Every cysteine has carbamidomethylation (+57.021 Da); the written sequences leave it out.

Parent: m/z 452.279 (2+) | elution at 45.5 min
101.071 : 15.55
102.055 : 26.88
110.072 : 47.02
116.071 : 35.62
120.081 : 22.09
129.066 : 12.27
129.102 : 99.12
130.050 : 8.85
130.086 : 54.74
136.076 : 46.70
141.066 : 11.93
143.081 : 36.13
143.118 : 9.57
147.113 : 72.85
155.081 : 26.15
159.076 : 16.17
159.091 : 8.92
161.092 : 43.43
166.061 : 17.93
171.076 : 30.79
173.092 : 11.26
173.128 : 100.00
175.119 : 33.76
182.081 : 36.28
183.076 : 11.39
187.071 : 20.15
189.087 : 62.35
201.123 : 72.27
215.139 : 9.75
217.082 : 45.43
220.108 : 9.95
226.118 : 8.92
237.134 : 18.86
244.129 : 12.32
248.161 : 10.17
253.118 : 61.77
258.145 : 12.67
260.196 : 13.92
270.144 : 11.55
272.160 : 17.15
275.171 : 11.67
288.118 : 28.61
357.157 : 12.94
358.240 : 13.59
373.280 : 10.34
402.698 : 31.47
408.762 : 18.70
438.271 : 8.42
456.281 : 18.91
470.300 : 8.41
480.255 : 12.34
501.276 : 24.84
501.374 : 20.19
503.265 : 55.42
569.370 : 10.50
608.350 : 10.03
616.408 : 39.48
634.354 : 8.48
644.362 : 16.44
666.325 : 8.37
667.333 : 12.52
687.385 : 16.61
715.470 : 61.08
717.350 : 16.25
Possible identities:
  STVDKLIK, near certain, 99%
Matched intensity: 35%; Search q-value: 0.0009; Neutral mass: 902.543 Da; Order taken from the database: none
Peak assignments: 147.11: y1+, 260.20: y2+, 373.28: y3+, 501.37: y4+, 616.41: y5+, 715.47: y6+, 358.24: y6++, 408.76: y7++, 189.09: b2+, 644.36: b6+, 129.10: y1-H2O+, 130.09: y1-NH3+, 171.08: b2-H2O+, 270.14: b3-H2O+, 161.09: a2+, 456.28: int(VDKL), 470.30: int(DKLI)

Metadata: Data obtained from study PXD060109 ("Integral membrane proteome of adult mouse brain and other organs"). Source species: Mus musculus. Sample details: genotype: wild type; material: kidney; extract: integral membrane fraction (carbonate-extracted); time: adult. The digesting enzyme was trypsin.